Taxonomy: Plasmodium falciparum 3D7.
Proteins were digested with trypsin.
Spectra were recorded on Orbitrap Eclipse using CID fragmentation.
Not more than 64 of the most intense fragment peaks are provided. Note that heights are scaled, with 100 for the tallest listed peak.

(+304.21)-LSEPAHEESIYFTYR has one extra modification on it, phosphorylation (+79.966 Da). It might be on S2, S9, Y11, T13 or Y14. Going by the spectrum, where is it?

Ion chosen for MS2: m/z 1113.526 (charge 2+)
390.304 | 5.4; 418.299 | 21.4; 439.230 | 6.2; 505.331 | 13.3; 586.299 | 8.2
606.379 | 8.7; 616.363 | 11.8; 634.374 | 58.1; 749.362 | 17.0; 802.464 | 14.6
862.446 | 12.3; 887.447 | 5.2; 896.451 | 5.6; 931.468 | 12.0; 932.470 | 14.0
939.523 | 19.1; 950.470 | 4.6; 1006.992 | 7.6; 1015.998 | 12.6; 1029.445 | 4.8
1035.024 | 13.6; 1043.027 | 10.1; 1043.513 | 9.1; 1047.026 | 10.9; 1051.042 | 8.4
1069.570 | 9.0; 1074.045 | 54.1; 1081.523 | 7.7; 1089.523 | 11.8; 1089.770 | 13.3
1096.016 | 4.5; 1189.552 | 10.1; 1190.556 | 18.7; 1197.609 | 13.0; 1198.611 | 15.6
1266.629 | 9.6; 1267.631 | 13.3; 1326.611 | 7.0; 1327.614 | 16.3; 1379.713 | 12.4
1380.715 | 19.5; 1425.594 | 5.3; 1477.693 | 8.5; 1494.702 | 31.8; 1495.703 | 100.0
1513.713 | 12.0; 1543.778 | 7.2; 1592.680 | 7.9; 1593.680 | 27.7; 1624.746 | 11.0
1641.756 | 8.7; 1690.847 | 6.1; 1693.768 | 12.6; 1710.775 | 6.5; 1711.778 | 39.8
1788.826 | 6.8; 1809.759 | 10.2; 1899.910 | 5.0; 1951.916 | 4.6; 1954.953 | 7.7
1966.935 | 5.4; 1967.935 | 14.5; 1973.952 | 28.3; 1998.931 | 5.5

Position of the modification: S9. Written out: (+304.21)-LSEPAHEES(+79.97)IYFTYR. Ion(s) y5 at 749.362, y6 at 862.446 and b10 at 1477.693: match for S9, no match for Y11. The modification must be on S9, not on T13, to fit y5 at 749.362, y6 at 862.446 and b10 at 1477.693. The observation of y5 at 749.362, y6 at 862.446 and b10 at 1477.693 is consistent with S9 and inconsistent with Y14.

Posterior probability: 0.99
Peaks accounted for:
- a1, 390.304
- b1, 418.299
- y3, 439.230
- b2, 505.331
- y4, 586.299
- a3, 606.379
- b3-18, 616.363
- b3, 634.374
- y5, 749.362
- b5, 802.464
- y6, 862.446
- y7-98, 931.468
- y7-98 13C, 932.470
- b6, 939.523
- y7, 1029.445
- y9-98, 1189.552
- b8, 1197.609
- b8 13C, 1198.611
- b9-98, 1266.629
- b9-98 13C, 1267.631
- y10-98, 1326.611
- b10-98, 1379.713
- b10-98 13C, 1380.715
- b10, 1477.693
- y12-98, 1494.702
- y12, 1592.680
- y14-98, 1710.775